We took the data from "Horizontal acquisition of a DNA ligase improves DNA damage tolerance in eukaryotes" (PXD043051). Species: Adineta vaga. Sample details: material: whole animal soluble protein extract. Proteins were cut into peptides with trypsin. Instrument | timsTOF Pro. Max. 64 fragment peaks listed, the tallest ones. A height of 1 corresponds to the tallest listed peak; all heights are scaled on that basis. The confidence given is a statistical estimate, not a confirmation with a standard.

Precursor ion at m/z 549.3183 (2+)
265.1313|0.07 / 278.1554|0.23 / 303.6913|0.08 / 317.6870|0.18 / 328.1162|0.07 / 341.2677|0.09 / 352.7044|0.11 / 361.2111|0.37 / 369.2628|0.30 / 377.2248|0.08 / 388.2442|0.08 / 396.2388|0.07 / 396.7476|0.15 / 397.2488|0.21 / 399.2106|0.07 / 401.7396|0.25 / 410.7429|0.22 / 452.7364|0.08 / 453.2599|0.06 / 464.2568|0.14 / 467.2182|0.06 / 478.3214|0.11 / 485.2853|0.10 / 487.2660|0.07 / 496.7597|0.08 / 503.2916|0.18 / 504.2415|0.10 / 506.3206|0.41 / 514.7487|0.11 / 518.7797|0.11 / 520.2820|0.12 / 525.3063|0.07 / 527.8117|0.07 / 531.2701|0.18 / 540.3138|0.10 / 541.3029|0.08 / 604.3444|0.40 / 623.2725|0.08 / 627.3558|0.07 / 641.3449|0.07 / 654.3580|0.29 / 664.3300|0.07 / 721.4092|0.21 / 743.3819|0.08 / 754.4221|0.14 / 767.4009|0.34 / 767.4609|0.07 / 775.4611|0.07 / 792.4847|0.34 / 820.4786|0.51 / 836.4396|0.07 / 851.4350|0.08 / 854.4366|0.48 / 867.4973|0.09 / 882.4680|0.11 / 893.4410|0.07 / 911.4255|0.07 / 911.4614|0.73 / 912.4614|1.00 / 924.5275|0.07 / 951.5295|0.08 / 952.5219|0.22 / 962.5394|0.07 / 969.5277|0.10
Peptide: RLVHQSVMK (confidence 98%)
Precursor mass error: +4.1 ppm | Explained intensity: 34% | Bonds covered: 6 of 8 | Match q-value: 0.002 | Measured neutral mass: 1096.622 Da | Order taken from the database: R1-V3
Matched peaks: 820.48 b7 | 506.32 b4 | 361.21 b6(2+) | 792.48 a7 | 369.26 b3 | 401.74 b7-H2O(2+) | 278.16 y2 | 410.74 b7(2+) | 721.41 b6 | 317.69 b5(2+) | 464.26 y4 | 352.70 b6-NH3(2+) | 540.31 precursor-H2O(2+) | 341.27 a3 | 377.22 y3 | 951.53 b8